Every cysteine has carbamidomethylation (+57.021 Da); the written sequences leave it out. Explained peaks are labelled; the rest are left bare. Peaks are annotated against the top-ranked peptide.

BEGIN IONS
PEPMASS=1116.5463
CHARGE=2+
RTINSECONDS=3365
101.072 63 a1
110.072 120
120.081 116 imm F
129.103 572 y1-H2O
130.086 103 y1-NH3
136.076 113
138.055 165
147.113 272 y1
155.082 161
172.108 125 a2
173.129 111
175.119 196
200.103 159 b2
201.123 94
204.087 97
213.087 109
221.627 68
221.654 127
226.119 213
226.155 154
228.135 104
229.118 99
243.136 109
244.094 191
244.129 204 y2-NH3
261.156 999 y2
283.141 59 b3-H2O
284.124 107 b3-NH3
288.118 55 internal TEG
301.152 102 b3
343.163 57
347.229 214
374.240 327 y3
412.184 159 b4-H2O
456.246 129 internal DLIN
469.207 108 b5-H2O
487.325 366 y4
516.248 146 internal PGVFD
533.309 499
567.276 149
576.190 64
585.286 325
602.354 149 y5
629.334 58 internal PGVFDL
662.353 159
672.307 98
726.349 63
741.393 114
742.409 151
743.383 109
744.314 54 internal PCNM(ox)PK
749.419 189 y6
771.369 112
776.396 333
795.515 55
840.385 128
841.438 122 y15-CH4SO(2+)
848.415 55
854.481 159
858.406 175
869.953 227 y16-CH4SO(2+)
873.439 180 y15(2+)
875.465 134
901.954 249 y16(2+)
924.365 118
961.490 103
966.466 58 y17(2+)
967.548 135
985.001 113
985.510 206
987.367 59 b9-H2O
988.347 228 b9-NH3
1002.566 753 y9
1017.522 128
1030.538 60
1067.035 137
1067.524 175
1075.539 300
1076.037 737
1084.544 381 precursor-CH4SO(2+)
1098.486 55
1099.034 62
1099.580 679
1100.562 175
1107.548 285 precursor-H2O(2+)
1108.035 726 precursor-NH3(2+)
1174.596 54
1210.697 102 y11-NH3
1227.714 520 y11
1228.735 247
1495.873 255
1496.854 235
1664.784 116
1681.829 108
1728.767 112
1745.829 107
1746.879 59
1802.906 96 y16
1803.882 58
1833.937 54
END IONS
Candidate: QATEGPCNM(ox)PKPGVFDLINK (confidence 0.99)
Molecular formula: C96H154N26O31S2
Theoretical neutral mass: 2231.0715 Da
Share of listed intensity explained: 46%
Backbone bonds with an ion: 12 of 19
Stretches of unproven order: Q1-A2, P6-M9, P10-K11, P12-V14

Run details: Sample species: Homo sapiens. The sample: material: liver tissue; method: LC-MS/MS, Q Exactive HF. Proteolysis: trypsin. Frag. method: HCD.